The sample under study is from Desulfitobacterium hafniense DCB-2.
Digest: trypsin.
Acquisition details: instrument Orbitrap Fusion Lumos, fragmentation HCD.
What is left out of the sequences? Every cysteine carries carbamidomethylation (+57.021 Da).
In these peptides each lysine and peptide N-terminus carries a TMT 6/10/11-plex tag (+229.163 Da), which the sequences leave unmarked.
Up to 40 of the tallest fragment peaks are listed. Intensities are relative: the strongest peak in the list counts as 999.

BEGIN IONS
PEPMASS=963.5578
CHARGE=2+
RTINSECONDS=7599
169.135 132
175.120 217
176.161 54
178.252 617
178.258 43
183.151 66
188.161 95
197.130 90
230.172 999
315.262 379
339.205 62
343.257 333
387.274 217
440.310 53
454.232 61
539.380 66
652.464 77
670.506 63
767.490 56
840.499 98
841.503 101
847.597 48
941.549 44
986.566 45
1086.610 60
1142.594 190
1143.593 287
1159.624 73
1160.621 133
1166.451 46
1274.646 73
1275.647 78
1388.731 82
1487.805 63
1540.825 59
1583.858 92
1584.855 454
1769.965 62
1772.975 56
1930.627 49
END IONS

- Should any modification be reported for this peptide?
  Yes, specifically dioxidation on W6.

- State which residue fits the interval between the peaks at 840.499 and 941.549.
  Observed difference: 101.050. Matching residue: threonine (T). Residue mass: 101.048.

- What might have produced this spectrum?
  LPVLDW(diox)TPLQDLVR 0.90

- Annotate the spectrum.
  y_1 175.12 | y_3 387.27 | y_7 840.50 | y_8 941.55 | y_9 1159.62 | y_10 1274.65 | y_13 1583.86 | b_1 343.26 | b_2 440.31 | b_3 539.38 | b_4 652.46 | b_5 767.49 | b_7 1086.61 | y_9-NH3 1142.59 | a_1 315.26 | int(PLQ) 339.21 | int(PLQD) 454.23 | tag ion 230.17 | y_7 isotope 841.50 | y_10 isotope 1275.65

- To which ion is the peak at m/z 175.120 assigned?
  m/z 175.120: y_1, the last residue (R), charge 1+.

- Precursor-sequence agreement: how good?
  m/z (calc) = 963.5485; error = +9.6 ppm.

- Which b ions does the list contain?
  b1, b2, b3, b4, b5 and b7.